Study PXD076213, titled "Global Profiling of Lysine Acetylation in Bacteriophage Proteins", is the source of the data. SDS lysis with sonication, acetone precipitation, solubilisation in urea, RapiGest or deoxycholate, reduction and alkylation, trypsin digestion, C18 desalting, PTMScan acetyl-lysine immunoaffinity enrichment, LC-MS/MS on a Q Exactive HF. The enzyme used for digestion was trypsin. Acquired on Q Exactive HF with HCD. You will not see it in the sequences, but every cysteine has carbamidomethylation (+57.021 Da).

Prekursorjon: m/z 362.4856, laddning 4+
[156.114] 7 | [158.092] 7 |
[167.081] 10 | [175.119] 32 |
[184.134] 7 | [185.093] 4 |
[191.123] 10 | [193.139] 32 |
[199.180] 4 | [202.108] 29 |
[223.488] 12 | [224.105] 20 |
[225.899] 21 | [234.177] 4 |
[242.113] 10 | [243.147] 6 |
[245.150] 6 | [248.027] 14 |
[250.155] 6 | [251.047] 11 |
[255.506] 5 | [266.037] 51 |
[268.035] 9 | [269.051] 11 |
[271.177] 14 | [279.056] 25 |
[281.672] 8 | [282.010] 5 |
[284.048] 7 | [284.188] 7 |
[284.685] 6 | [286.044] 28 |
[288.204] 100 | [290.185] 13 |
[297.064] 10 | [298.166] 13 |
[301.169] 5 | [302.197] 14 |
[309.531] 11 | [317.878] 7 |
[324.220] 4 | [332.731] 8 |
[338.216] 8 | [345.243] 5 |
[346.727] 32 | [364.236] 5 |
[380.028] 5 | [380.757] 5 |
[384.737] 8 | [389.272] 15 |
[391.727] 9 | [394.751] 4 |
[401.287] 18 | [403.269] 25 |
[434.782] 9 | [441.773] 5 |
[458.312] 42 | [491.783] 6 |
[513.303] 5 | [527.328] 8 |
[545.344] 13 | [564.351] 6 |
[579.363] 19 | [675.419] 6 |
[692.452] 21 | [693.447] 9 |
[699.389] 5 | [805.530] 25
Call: KTVLHLIPSGILR [very high, 99%]
Matched intensity: 49% | Cleavages seen: 8 of 12 | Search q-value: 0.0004
Fragment annotation: [(158.09, "y(1)-17"), (167.08, "int. PS-18"), (175.12, "y(1)"), (185.09, "int. PS"), (224.11, "int. PSG-18"), (242.11, "int. PSG"), (271.18, "y(2)-17"), (281.67, "b(5)-17^2"), (288.20, "y(2)"), (290.19, "b(5)^2"), (338.22, "b(6)-17^2"), (346.73, "b(6)^2"), (364.24, "int. LHL"), (394.75, "b(7)-17^2"), (401.29, "y(3)"), (403.27, "b(7)^2"), (434.78, "y(8)^2"), (458.31, "y(4)"), (527.33, "y(5)-18"), (545.34, "y(5)"), (579.36, "b(5)"), (675.42, "b(6)-17"), (692.45, "b(6)"), (805.53, "b(7)")]